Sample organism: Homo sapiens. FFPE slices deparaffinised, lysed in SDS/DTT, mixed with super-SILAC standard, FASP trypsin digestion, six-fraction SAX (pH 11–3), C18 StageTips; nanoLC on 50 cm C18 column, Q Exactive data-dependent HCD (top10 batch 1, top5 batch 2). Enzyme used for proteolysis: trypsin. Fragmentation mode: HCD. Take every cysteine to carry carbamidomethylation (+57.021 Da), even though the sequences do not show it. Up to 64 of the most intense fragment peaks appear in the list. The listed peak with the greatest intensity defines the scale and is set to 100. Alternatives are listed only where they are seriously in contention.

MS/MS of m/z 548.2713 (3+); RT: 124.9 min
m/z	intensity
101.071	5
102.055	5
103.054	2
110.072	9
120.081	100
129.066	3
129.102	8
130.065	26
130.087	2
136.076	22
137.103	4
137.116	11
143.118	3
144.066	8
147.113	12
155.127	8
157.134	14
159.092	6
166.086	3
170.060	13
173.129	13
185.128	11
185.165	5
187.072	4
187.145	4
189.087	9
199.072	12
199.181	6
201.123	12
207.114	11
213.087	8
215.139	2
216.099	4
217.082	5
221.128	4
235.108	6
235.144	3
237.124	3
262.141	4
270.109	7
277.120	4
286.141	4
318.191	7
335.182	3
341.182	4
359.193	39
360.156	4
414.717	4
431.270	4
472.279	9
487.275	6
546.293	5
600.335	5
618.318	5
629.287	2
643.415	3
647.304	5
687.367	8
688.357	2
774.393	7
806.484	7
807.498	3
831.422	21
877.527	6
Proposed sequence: ISSFETFGSSQLPDK
Probability correct: 99%
Calculated monoisotopic mass: 1641.7886 Da
Error: +2.1 ppm
Share of listed intensity explained: 52%
Cleavages seen: 9 of 14
Protein: Pro-interleukin-16 (IL16, Q14005)
Position in protein: 843-857
Neutral mass: 1641.792 Da
Residues the ladder does not order: I1-S2, S3-F7
Peak identities:
- 101.07: imm Q
- 102.06: imm E
- 120.08: imm F
- 129.10: y1-18
- 130.09: y1-17
- 147.11: y1
- 173.13: a2
- 201.12: b2
- 207.11: int(SF-28)
- 213.09: int(PD)
- 216.10: int(SQ)
- 235.11: int(SF)
- 262.14: y2
- 277.12: int(FE)
- 335.18: y6-18^2
- 341.18: y3-18
- 359.19: y3
- 472.28: y4
- 600.34: y5
- 647.30: b6-18
- 687.37: y6
- 774.39: y7
- 831.42: y8